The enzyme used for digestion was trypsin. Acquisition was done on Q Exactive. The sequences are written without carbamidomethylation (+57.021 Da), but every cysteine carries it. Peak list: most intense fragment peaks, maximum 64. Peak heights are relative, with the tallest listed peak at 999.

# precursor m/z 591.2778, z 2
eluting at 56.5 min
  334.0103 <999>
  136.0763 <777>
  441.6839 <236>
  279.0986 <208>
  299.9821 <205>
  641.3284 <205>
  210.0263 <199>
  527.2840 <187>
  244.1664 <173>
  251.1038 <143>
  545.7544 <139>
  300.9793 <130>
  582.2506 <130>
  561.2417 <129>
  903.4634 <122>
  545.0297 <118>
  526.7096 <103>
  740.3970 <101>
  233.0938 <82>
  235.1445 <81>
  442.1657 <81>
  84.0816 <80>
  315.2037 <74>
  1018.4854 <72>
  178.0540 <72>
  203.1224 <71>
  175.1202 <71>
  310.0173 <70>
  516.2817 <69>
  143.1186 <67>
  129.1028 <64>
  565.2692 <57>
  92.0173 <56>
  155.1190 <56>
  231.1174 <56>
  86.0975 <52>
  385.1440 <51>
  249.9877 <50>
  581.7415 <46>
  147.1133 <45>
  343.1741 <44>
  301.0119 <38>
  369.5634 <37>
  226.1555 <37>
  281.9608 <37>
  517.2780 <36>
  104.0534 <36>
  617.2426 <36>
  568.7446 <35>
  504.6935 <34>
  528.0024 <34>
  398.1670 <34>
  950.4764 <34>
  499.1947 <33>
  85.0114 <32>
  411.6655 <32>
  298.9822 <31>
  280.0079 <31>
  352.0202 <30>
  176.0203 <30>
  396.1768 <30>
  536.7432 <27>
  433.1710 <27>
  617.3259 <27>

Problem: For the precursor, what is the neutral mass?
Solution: 1180.541 Da, obtained as 2 × (m/z − 1.00728).

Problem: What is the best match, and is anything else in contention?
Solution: YDYVNPDAPK
How sure: almost certain, 99%

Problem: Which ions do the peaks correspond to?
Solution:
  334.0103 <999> unknown
  136.0763 <777> immonium Y
  441.6839 <236> unknown
  279.0986 <208> b2
  299.9821 <205> unknown
  641.3284 <205> y6
  210.0263 <199> unknown
  527.2840 <187> y5
  244.1664 <173> y2
  251.1038 <143> a2
  545.7544 <139> unknown
  300.9793 <130> unknown
  582.2506 <130> unknown
  561.2417 <129> unknown
  903.4634 <122> y8
  545.0297 <118> unknown
  526.7096 <103> unknown
  740.3970 <101> y7
  233.0938 <82> unknown
  235.1445 <81> unknown
  442.1657 <81> b3
  84.0816 <80> immonium K-NH3
  315.2037 <74> y3
  1018.4854 <72> y9
  178.0540 <72> unknown
  203.1224 <71> unknown
  175.1202 <71> unknown
  310.0173 <70> unknown
  516.2817 <69> unknown
  143.1186 <67> unknown
  129.1028 <64> y1-H2O
  565.2692 <57> unknown
  92.0173 <56> unknown
  155.1190 <56> unknown
  231.1174 <56> unknown
  86.0975 <52> unknown
  385.1440 <51> unknown
  249.9877 <50> unknown
  581.7415 <46> unknown
  147.1133 <45> y1
  343.1741 <44> unknown
  301.0119 <38> unknown
  369.5634 <37> unknown
  226.1555 <37> y2-H2O
  281.9608 <37> unknown
  517.2780 <36> unknown
  104.0534 <36> unknown
  617.2426 <36> unknown
  568.7446 <35> unknown
  504.6935 <34> unknown
  528.0024 <34> unknown
  398.1670 <34> internal NPDA
  950.4764 <34> unknown
  499.1947 <33> unknown
  85.0114 <32> unknown
  411.6655 <32> unknown
  298.9822 <31> unknown
  280.0079 <31> unknown
  352.0202 <30> unknown
  176.0203 <30> unknown
  396.1768 <30> unknown
  536.7432 <27> unknown
  433.1710 <27> unknown
  617.3259 <27> unknown

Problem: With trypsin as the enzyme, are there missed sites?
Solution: There are none.